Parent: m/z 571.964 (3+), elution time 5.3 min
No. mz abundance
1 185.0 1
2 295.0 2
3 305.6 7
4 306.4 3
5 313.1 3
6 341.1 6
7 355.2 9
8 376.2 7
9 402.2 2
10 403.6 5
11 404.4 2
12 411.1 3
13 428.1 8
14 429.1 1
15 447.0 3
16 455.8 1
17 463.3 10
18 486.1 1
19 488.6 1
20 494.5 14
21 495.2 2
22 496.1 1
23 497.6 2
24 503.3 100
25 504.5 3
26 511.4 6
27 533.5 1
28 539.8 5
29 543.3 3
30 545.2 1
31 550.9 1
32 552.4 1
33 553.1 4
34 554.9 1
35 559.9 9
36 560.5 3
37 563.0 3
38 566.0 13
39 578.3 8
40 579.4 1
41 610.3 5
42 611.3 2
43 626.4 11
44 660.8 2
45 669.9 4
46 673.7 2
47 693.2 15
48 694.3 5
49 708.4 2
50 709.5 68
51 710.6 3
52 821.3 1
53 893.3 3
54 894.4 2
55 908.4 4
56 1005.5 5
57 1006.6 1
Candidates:
#1 (+229.16)-HQDVPSQDDSK(+229.16) (confidence 99%)
Formula: C66[13C]8H118N18[15N]2O26 | Theoretical neutral mass: 1712.8735 Da | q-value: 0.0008 | Taxon: Homo sapiens | Order taken from the database: H1-D3
Assigned peaks:
b3^2: 305.6
b4^2: 355.2
y1: 376.2
b5^2: 403.6
y5^2: 411.1
y2: 463.3
y7-H2O^2: 494.5
y7^2: 503.3
b7^2: 511.4
b8-H2O^2: 559.9
parent-H2O^3: 566.0
y3: 578.3
y3 13C: 579.4
b9^2: 626.4
b10^2: 669.9
y4: 693.2
y4 13C: 694.3
b4: 709.5
b4 13C: 710.6
y5: 821.3
y6: 908.4
y7: 1005.5
y7 13C: 1006.6

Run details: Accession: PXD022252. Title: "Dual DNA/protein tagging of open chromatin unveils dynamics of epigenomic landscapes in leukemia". Sample species: Homo sapiens. Sample conditions: material: nuclear lysate; extract: streptavidin enrichment of biotin-tagged chromatin proteins. Enzyme used for proteolysis: trypsin. Instrument = LTQ Orbitrap; fragmentation = CID. Expect fragment mass errors of up to 0.5 m/z.